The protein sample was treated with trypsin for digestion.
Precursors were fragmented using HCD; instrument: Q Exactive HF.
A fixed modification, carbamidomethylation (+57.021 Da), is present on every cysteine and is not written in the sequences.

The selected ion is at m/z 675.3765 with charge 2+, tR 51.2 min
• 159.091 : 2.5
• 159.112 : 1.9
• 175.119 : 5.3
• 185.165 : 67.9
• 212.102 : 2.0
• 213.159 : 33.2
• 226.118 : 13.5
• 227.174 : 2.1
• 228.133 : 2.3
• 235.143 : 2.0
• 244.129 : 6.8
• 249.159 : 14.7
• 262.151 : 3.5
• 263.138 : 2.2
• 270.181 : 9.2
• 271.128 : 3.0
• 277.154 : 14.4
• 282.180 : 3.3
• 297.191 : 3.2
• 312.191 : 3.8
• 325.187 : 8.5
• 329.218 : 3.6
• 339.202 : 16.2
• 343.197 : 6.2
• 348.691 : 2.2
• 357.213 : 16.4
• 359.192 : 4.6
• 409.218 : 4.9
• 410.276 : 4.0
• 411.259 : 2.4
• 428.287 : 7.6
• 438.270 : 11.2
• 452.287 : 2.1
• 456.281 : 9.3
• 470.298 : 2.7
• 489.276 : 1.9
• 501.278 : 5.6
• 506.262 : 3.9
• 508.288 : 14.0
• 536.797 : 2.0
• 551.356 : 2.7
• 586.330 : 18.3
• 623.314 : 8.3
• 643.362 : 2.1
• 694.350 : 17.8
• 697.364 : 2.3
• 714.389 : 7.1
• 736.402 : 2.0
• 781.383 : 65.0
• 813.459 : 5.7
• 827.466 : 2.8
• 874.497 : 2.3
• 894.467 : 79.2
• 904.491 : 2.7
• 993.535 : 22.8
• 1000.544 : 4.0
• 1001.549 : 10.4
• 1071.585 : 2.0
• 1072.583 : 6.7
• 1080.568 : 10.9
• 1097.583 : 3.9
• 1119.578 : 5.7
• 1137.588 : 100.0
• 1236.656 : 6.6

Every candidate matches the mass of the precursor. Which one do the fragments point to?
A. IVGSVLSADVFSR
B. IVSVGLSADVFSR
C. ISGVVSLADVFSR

A, IVGSVLSADVFSR.

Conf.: almost certain, 99%
Peak assignments: 175.119 [y1]; 185.165 [a2]; 213.159 [b2]; 226.118 [internal VGS-H2O]; 244.129 [internal VGS]; 262.151 [y2]; 270.181 [b3]; 329.218 [a4]; 339.202 [b4-H2O]; 343.197 [internal VGSV]; 357.213 [b4]; 409.218 [y3]; 428.287 [a5]; 438.270 [b5-H2O]; 456.281 [b5]; 508.288 [y4]; 551.356 [b6-H2O]; 623.314 [y5]; 694.350 [y6]; 781.383 [y7]; 894.467 [y8]; 993.535 [y9]; 1080.568 [y10]; 1119.578 [y11-H2O]; 1137.588 [y11]; 1236.656 [y12]